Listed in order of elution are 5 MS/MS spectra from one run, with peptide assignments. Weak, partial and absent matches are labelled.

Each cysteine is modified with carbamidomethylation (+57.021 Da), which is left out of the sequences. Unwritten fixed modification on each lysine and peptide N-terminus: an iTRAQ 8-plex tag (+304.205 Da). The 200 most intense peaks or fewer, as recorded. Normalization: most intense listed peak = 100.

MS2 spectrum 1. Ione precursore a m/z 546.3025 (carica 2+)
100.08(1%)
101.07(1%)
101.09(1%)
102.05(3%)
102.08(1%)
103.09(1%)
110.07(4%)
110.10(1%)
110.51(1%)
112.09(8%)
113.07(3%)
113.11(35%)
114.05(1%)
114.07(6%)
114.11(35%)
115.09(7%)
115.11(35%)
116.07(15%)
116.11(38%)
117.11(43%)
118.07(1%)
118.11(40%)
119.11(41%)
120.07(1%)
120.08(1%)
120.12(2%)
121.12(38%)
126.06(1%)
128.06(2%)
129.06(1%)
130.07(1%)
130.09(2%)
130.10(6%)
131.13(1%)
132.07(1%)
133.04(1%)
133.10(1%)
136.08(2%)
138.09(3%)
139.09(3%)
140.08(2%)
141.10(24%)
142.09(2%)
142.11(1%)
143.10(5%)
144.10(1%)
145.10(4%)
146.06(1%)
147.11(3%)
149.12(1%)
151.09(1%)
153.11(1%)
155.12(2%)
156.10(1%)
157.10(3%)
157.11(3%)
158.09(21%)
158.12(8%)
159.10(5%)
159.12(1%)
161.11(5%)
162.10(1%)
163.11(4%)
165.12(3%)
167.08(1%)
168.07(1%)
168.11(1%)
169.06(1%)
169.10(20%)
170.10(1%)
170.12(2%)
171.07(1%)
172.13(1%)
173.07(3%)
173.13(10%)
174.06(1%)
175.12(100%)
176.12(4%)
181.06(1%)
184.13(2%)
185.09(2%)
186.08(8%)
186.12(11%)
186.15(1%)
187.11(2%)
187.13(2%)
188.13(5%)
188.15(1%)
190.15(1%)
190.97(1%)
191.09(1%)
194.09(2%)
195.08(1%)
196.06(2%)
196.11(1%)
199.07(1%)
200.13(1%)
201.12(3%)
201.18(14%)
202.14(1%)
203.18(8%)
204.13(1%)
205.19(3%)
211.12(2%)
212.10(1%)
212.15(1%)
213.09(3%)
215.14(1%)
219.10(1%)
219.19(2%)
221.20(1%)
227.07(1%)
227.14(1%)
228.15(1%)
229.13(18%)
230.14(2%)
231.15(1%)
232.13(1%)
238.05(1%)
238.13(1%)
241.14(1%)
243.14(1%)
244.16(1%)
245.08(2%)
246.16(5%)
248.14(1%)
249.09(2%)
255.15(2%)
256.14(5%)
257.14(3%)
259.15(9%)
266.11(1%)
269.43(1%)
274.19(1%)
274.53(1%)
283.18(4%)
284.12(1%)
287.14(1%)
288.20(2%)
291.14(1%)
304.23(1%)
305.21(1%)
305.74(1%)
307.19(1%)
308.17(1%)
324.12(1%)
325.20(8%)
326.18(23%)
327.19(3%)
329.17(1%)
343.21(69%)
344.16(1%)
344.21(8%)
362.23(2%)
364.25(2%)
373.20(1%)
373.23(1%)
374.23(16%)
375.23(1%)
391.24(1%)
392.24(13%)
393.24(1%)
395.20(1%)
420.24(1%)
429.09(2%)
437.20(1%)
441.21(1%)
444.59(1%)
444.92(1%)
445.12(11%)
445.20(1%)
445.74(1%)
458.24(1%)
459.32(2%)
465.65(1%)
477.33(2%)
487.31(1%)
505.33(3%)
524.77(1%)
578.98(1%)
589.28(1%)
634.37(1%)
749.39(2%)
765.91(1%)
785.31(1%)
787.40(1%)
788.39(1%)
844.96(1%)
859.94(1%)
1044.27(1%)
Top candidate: SIEDPAR
Est. probability: 0.85
Other possibilities: something else (0.15)
Fragment matches: y1 175.12, y2 246.16, y3 343.21, y4 458.24, b1 392.24, b2 505.33, b3 634.37, y1-H2O 157.11, y1-NH3 158.09, y2-H2O 228.15, y2-NH3 229.13, y3-H2O 325.20, y3-NH3 326.18, y4-NH3 441.21, b2-H2O 487.31, a1 364.25, a2 477.33, int. PA-CO 141.10, int. PA 169.10, int. DP-CO 185.09, int. DP 213.09, int. IE-CO 215.14, int. ED-H2O 227.07, int. IE 243.14, int. ED 245.08, int. DPA 284.12, imm E 102.05, imm R-NH3 112.09, tag reporter 113.11, tag reporter 114.11, tag reporter 115.11, tag reporter 116.11, tag reporter 117.11, tag reporter 118.11, tag reporter 119.11, tag reporter 120.12, tag reporter 121.12, int. PA-CO M+1 142.11, int. PA M+1 170.10, y1 M+1 176.12, y3-NH3 M+1 327.19, y3 M+1 344.21, b1 M+1 393.24

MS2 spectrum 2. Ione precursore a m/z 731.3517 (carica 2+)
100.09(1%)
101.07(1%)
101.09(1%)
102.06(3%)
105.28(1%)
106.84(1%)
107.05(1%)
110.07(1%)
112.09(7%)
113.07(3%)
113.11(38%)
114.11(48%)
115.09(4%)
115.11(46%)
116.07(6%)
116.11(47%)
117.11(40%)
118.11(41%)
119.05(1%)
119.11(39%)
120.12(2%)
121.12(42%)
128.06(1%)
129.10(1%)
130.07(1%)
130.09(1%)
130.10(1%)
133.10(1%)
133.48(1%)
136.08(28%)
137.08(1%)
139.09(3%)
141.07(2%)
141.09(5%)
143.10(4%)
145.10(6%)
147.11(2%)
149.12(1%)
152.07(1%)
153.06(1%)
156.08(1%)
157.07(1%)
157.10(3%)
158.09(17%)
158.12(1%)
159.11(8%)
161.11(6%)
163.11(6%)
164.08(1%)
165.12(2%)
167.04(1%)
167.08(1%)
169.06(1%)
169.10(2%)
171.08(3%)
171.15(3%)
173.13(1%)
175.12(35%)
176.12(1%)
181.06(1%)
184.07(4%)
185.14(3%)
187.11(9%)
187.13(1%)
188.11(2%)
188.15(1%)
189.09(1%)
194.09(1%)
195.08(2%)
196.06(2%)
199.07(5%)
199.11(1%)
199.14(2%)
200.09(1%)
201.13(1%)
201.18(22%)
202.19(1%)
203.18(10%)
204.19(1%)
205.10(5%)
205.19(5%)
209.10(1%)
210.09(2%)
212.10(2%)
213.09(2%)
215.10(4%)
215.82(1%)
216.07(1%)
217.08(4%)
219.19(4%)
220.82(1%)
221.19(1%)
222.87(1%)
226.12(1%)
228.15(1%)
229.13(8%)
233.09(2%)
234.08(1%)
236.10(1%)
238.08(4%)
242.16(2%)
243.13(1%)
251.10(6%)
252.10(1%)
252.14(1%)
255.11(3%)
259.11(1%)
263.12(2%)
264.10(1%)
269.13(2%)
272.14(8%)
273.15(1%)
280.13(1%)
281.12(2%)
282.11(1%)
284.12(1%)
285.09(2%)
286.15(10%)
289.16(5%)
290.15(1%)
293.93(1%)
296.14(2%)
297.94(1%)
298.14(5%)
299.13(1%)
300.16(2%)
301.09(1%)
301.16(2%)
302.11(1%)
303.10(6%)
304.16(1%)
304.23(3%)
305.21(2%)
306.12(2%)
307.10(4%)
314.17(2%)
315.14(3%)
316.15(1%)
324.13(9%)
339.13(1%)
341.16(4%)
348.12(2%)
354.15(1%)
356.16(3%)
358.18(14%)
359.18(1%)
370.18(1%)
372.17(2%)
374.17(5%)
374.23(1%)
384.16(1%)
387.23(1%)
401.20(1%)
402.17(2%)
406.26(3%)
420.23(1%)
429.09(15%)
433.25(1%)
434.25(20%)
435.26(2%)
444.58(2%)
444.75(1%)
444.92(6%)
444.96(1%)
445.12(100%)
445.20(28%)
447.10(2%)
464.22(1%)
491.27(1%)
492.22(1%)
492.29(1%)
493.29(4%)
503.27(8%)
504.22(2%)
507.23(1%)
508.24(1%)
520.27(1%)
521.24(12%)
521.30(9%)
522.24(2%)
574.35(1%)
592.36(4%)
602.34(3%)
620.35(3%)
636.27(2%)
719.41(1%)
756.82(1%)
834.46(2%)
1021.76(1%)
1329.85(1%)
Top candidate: no confident match

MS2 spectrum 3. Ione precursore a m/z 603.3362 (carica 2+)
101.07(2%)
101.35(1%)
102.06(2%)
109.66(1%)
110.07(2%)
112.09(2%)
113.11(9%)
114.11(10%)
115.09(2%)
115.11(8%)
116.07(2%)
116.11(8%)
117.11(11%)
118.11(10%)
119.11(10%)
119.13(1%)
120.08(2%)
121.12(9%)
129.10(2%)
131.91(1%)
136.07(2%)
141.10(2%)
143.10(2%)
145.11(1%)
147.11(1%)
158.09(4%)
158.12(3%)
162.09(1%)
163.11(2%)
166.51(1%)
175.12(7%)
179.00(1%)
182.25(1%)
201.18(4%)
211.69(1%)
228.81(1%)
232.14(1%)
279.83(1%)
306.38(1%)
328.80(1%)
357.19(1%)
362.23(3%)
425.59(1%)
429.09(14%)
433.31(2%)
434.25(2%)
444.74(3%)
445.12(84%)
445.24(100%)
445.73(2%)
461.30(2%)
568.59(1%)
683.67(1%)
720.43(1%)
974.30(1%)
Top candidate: GAAEGARGGR
Est. probability: 0.80
Other possibilities: something else (0.20)
Fragment matches: y1 175.12, y2 232.14, b1 362.23, y1-NH3 158.09, imm E 102.06, imm R-NH3 112.09, tag reporter 113.11, tag reporter 114.11, tag reporter 115.11, tag reporter 116.11, tag reporter 117.11, tag reporter 118.11, tag reporter 119.11, tag reporter 121.12

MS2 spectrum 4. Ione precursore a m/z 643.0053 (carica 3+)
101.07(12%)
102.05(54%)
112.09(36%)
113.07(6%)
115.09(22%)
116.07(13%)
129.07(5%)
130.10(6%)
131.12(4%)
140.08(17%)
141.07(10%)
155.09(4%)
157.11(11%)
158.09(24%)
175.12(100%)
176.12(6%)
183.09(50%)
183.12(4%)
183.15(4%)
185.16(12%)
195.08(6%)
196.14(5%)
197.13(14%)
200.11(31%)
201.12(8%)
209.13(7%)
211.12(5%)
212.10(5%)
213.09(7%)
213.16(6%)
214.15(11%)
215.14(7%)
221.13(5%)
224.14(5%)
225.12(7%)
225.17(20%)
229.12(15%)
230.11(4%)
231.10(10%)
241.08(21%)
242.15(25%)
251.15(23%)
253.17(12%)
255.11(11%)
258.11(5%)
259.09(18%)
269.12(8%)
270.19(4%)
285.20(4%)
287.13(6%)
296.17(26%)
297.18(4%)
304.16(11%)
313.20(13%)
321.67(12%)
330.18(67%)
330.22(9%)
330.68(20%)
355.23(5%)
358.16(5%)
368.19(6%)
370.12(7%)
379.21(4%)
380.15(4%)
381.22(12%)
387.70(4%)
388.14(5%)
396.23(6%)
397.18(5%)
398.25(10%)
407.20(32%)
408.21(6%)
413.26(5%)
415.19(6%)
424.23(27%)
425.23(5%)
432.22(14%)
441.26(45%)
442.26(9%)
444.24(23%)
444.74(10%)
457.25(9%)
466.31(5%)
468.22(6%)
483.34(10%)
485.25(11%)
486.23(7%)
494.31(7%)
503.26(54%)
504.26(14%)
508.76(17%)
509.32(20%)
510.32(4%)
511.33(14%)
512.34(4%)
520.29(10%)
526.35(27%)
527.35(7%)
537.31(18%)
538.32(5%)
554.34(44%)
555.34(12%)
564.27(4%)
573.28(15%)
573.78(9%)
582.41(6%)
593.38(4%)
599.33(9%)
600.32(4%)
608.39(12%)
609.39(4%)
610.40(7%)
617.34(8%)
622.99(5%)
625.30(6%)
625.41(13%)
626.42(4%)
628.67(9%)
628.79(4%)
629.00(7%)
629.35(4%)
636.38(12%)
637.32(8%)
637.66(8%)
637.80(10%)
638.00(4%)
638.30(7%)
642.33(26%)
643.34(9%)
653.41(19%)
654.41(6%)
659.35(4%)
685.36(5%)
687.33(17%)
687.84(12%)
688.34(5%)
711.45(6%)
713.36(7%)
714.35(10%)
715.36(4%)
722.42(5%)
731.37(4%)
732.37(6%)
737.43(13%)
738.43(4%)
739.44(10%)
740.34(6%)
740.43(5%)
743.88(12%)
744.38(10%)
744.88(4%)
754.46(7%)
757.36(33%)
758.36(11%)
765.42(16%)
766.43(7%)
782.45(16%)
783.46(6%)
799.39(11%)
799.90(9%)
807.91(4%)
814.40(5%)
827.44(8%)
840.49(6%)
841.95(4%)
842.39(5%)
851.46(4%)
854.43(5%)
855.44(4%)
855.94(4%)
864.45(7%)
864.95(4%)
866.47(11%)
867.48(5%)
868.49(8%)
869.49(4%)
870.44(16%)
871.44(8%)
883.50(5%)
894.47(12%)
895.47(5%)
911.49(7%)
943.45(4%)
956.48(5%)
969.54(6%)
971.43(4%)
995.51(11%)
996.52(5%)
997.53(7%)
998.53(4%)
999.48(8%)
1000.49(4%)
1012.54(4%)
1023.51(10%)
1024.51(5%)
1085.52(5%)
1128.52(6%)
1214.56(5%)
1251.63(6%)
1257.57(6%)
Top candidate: unknown

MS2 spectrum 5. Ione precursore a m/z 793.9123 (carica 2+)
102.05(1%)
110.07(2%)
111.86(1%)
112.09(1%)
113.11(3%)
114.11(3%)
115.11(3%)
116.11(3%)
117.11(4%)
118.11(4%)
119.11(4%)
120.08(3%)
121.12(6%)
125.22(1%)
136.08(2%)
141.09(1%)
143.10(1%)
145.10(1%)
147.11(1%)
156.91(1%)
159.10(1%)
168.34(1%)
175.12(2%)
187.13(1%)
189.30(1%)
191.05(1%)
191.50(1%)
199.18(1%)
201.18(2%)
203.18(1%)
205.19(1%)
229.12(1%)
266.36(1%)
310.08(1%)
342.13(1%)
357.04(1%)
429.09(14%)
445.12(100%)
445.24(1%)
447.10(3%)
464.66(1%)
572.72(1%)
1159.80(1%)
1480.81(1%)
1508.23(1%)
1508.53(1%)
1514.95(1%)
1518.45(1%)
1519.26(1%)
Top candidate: unassigned

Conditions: This one is from Rattus rattus. Enzyme used for proteolysis: trypsin. MS instrument: LTQ Orbitrap Velos | fragmentation: HCD.